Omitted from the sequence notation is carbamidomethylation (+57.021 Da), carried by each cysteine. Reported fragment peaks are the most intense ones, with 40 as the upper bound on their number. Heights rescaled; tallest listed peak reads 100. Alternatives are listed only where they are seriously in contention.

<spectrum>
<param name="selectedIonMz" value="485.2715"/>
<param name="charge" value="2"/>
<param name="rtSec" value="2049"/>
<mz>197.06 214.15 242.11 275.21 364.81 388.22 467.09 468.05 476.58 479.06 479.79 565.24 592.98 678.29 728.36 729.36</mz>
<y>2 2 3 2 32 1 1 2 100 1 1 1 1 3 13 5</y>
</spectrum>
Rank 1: QLPDQIGAK (medium, 80%)
Neutral mass: 968.528 Da
Assignments: y3 275.21 | y7 728.36 | y7 2+ 364.81 | b2 242.11 | b6-NH3 678.29 | a2 214.15 | p-H2O 2+ 476.58 | y7 M+1 729.36

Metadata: Taxonomy: Escherichia coli. Recorded for this sample: method: C18 nanoLC, Orbitrap Fusion Lumos, positive mode, DDA CID. The proteins underwent trypsin digestion. These are CID spectra. Fragment tolerance: 0.5 m/z.